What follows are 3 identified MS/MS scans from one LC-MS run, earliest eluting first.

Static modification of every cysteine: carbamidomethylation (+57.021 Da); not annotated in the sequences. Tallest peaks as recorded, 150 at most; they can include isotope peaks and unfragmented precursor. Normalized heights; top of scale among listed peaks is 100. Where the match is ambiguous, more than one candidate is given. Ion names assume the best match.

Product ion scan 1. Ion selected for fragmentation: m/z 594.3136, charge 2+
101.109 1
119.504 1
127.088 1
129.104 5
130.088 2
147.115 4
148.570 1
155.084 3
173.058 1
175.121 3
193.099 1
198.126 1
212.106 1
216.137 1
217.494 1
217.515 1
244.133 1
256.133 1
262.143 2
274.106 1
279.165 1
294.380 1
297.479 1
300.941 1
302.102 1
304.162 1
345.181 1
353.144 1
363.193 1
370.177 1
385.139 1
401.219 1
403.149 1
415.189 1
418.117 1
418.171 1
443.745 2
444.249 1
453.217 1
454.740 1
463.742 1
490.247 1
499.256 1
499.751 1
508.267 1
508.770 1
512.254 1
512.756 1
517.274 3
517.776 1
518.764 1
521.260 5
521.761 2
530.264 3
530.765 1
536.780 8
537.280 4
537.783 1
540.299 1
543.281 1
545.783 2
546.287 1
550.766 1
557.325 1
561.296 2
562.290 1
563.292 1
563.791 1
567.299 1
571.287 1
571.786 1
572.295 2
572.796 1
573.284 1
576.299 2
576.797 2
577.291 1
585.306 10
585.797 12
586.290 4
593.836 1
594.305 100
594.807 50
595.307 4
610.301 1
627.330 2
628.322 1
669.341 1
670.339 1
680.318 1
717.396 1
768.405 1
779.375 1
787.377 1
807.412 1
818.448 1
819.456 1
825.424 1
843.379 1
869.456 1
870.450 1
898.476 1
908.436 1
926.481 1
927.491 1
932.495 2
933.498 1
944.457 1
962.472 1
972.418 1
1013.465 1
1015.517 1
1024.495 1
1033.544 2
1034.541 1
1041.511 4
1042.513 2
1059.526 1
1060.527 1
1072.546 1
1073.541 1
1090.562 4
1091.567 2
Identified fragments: y1 +K at 147.115, y2 +D at 262.143, y3 +T at 363.193, y5 +PT at 561.296, y6 +R at 717.396, y7 +T at 818.448, y8 +N at 932.495, y9 +T at 1033.544, y9 2+ at 517.274, y10 +G at 1090.562, y10 2+ at 545.783, b2 +PG at 155.084, b3 +T at 256.133, b4 +N at 370.177, b6 +TR at 627.330, b9 +PTT at 926.481, b9 2+ at 463.742, b10 +D at 1041.511, b10 2+ at 521.260, y1-H2O at 129.104, y1-NH3 at 130.088, y2-H2O at 244.133, y3-H2O at 345.181, y5-H2O at 543.281, y9-H2O 2+ at 508.267, y10-H2O at 1072.546, y10-NH3 at 1073.541, y10-H2O 2+ at 536.780, b5-H2O at 453.217, b6-NH3 at 610.301, b9-H2O 2+ at 454.740, b10-H2O 2+ at 512.254, a2 at 127.088, precursor-H2O 2+ at 585.306, precursor-NH3 2+ at 585.797, internal-PTTD at 415.189, imm(K) at 101.109, y9-H2O 2+ iso1 at 508.770, b10-H2O 2+ iso1 at 512.756, y9 2+ iso1 at 517.776, b10 2+ iso1 at 521.761, y10-H2O 2+ iso1 at 537.280, y10-H2O 2+ iso2 at 537.783, y10 2+ iso1 at 546.287, y7 iso1 at 819.456, b9 iso1 at 927.491, y8 iso1 at 933.498, y9 iso1 at 1034.541, b10 iso1 at 1042.513, y10 iso1 at 1091.567
Matches:
#1 PGTNTRPTTDK, 0.99
Calculated monoisotopic mass: 1186.5942 Da; Precursor error: +15.5 ppm; Explained intensity: 33%; Precursor neutral mass: 1186.613 Da; Cleavage: one end was not made by the enzyme; Residues the ladder does not order: P7-T8

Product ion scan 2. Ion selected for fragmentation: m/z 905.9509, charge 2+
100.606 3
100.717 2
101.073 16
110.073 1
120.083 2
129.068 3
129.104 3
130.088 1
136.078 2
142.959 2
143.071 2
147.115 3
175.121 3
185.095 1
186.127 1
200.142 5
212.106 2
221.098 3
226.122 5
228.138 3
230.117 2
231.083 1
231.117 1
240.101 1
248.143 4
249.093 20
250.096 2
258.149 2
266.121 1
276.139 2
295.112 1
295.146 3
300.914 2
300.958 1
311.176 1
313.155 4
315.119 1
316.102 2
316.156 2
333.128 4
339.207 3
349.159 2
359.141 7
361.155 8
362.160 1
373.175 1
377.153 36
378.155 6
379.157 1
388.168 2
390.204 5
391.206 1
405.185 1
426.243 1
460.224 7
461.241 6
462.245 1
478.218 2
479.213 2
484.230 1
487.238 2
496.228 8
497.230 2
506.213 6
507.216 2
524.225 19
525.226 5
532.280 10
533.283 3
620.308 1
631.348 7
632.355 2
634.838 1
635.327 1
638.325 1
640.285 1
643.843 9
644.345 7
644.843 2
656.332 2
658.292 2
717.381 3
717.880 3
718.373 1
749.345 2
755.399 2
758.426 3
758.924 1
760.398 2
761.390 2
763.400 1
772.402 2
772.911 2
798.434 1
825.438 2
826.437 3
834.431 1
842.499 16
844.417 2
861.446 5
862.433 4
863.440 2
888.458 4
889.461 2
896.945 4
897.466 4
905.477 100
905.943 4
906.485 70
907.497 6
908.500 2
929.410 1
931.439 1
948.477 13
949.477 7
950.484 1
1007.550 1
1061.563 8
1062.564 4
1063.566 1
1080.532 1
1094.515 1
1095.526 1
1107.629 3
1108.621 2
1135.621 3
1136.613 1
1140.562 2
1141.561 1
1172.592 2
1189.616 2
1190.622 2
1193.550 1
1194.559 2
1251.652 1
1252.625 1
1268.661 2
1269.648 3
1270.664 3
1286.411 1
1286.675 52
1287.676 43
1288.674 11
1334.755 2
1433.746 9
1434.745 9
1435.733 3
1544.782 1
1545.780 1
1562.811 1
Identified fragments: y1 +K at 147.115, y3 +NE at 390.204, y4 +A at 461.241, y5 +A at 532.280, y6 +V at 631.348, y7 +E at 760.398, y8 +T at 861.446, y9 +S at 948.477, y10 +L at 1061.563, y11 +Q at 1189.616, y12 +P at 1286.675, y12 2+ at 643.843, y13 +F at 1433.746, y13 2+ at 717.381, b2 +M[+15.9949]T at 249.093, b3 +Q at 377.153, b4 +F at 524.225, b6 +PQ at 749.345, b7 +L at 862.433, y1-H2O at 129.104, y1-NH3 at 130.088, y2-H2O at 258.149, y3-NH3 at 373.175, y11-NH3 at 1172.592, y12-H2O at 1268.661, y12-NH3 at 1269.648, y12-H2O 2+ at 634.838, y12-NH3 2+ at 635.327, y14-NH3 at 1544.782, y14-H2O 2+ at 772.402, b2-CH4SO at 185.095, b2-H2O at 231.083, b3-CH4SO at 313.155, b3-H2O at 359.141, b4-CH4SO at 460.224, b4-H2O at 506.213, b7-H2O at 844.417, b8-H2O at 931.439, a2 at 221.098, a3 at 349.159, a4 at 496.228, a7 at 834.431, precursor-NH3 2+ at 896.945, internal-TQ-H2O at 212.106, internal-PQ at 226.122, internal-TQ at 230.117, internal-QF-CO at 248.143, internal-QF at 276.139, internal-PQL at 339.207, internal-PQLS at 426.243, internal-PQLSTE at 656.332, imm(Q) at 101.073, imm(F) at 120.083, b2 iso1 at 250.096, b3 iso1 at 378.155, b3 iso2 at 379.157, y3 iso1 at 391.206, y4 iso1 at 462.245, a4 iso1 at 497.230, b4-H2O iso1 at 507.216, b4 iso1 at 525.226, y5 iso1 at 533.283, y6 iso1 at 632.355, y12 2+ iso1 at 644.345, y12 2+ iso2 at 644.843, y13 2+ iso1 at 717.880, y14-H2O 2+ iso1 at 772.911, b7 iso1 at 863.440, y9 iso1 at 949.477, y9 iso2 at 950.484, y10 iso1 at 1062.564, y10 iso2 at 1063.566, y11 iso1 at 1190.622, y12 iso1 at 1287.676, y12 iso2 at 1288.674, y13 iso1 at 1434.745, y14-NH3 iso1 at 1545.780
Matches:
#1 M[+15.9949]TQFPQLSTEVAANEK isolated at M+1, 0.99
Calculated monoisotopic mass: 1808.8615 Da; Explained intensity: 57%; Precursor neutral mass: 1809.887 Da (M+1 peak); Residues the ladder does not order: M1-T2, N14-E15

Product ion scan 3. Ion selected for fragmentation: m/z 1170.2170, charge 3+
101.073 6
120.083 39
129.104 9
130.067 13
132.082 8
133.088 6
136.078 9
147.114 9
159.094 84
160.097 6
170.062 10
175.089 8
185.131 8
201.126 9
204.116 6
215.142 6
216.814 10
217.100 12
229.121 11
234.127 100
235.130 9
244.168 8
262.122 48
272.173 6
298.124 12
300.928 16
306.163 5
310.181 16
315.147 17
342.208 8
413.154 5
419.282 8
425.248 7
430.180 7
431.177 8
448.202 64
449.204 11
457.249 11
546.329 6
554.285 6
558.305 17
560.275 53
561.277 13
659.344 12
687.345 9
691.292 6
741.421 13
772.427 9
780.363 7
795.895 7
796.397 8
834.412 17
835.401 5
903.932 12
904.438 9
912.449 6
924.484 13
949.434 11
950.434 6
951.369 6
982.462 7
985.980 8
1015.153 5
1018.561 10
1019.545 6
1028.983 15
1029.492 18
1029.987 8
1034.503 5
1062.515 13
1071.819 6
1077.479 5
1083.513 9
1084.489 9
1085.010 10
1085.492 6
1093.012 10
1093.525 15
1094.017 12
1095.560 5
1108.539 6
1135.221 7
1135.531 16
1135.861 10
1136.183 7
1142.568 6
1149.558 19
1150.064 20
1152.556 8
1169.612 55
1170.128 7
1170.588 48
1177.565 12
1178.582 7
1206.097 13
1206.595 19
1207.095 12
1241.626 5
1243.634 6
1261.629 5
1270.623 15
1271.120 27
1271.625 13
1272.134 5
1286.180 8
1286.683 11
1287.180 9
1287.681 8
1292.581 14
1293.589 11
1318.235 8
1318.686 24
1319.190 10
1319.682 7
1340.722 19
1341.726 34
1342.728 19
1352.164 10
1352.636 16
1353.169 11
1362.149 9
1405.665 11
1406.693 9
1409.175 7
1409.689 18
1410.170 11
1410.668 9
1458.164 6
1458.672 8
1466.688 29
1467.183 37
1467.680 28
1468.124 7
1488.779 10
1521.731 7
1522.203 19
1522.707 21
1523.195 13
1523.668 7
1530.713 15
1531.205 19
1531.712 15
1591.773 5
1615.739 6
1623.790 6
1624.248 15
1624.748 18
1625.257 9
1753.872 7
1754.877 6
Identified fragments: y1 +K at 147.114, y2 +Y at 310.181, y3 +F at 457.249, y5 +ET at 687.345, y6 +F at 834.412, y7 +D at 949.434, y8 +I at 1062.515, y9 +D at 1177.565, y10 +D at 1292.581, y11 +L at 1405.665, y13 2+ +GK at 795.895, y15 2+ +SE at 903.932, y17 2+ +SY at 1028.983, y18 2+ +Q at 1093.012, y19 2+ +L at 1149.558, y20 2+ +L at 1206.097, y21 2+ +E at 1270.623, y22 2+ +Y at 1352.164, y23 2+ +N at 1409.175, y24 2+ +D at 1466.688, y25 2+ +Q at 1530.713, b2 +NF at 262.122, b3 +W at 448.202, b5 +QD at 691.292, b18 2+ at 1108.539, y1-H2O at 129.104, y18-NH3 2+ at 1084.489, y24-NH3 2+ at 1458.164, y25-NH3 2+ at 1522.203, b3-NH3 at 431.177, b7-NH3 at 951.369, a2 at 234.127, internal-LD-CO at 201.126, internal-LD at 229.121, internal-WQ at 315.147, internal-WQD at 430.180, imm(Q) at 101.073, imm(F) at 120.083, imm(Y) at 136.078, imm(W) at 159.094, imm(W) iso1 at 160.097, a2 iso1 at 235.130, b3 iso1 at 449.204, y13 2+ iso1 at 796.397, y15 2+ iso1 at 904.438, y7 iso1 at 950.434, y17 2+ iso1 at 1029.492, y17 2+ iso2 at 1029.987, y19 2+ iso1 at 1150.064, y20 2+ iso1 at 1206.595, y20 2+ iso2 at 1207.095, y21 2+ iso1 at 1271.120, y21 2+ iso2 at 1271.625, y21 2+ iso3 at 1272.134, y10 iso1 at 1293.589, y24-NH3 2+ iso1 at 1458.672, y24 2+ iso1 at 1467.183, y24 2+ iso2 at 1467.680, y25-NH3 2+ iso1 at 1522.707, y25 2+ iso1 at 1531.205, y25 2+ iso2 at 1531.712
Matches:
#1 NFWQDNYELLQSYSEGKLDDIDFETFYK isolated at M+1, 0.99
Calculated monoisotopic mass: 3506.5830 Da; Explained intensity: 52%; Precursor neutral mass: 3507.629 Da (M+1 peak); Residues the ladder does not order: N1-F2, S12-Y13, S14-E15, G16-K17, E24-T25

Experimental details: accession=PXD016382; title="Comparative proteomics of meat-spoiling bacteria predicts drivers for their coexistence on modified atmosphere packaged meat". Sample conditions: material: bacterial cells; medium: meat simulation medium; time: exponential growth phase. Proteolysis was carried out with trypsin. How were the spectra acquired? On Q Exactive HF-X, using HCD.